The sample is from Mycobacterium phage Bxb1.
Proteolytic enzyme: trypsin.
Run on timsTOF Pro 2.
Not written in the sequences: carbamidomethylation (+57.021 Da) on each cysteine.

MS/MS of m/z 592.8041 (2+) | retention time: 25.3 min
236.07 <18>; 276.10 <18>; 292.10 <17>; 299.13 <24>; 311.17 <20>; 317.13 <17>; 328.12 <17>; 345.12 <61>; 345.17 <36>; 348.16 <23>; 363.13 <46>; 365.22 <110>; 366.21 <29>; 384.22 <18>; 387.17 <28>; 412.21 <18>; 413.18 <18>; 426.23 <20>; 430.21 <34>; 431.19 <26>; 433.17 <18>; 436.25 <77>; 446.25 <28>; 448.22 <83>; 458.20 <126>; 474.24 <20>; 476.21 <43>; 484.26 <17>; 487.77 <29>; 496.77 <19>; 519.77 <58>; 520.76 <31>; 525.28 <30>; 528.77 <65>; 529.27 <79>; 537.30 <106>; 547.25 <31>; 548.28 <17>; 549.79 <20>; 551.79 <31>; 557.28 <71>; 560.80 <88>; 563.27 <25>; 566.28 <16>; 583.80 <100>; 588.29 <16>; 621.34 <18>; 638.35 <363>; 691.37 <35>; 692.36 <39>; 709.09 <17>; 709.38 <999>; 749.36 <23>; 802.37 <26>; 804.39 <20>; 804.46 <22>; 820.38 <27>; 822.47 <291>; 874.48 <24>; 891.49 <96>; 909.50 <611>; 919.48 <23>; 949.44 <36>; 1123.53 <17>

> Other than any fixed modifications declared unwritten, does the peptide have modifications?
Yes, namely oxidation on M3.

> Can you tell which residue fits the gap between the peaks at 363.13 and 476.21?
With a residue mass of 113.08, leucine or isoleucine (L/I) matches the gap of 113.08.

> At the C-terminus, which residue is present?
Residue: lysine (K).

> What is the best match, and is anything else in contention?
AGM[+15.9949]SLATTAFAK, 99%

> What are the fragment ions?
276.10 (b3), 292.10 (internal-GM[+15.9949]S), 311.17 (y6-NH3^2+), 345.12 (b4-H2O), 348.16 (internal-M[+15.9949]SL), 363.13 (b4), 365.22 (y3), 412.21 (b5-CH4SO), 436.25 (y4), 446.25 (y9-H2O^2+), 448.22 (a5), 458.20 (b5-H2O), 476.21 (b5), 496.77 (y10-CH4SO^2+), 519.77 (y10-H2O^2+), 525.28 (y11-CH4SO^2+), 528.77 (y10^2+), 529.27 (y10^2+ iso1), 537.30 (y5), 547.25 (b6), 548.28 (y11-H2O^2+), 557.28 (y11^2+), 583.80 (precursor-H2O^2+), 638.35 (y6), 691.37 (y7-H2O), 692.36 (y7-NH3), 709.38 (y7), 802.37 (b9-H2O), 804.46 (y8-H2O), 820.38 (b9), 822.47 (y8), 891.49 (y9-H2O), 909.50 (y9), 949.44 (b10-H2O)

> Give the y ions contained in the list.
y3, y4, y5, y6, y7, y8, y9, y10 and y11.

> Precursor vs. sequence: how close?
By calculation the m/z is 592.8026, which means an error of +2.5 ppm.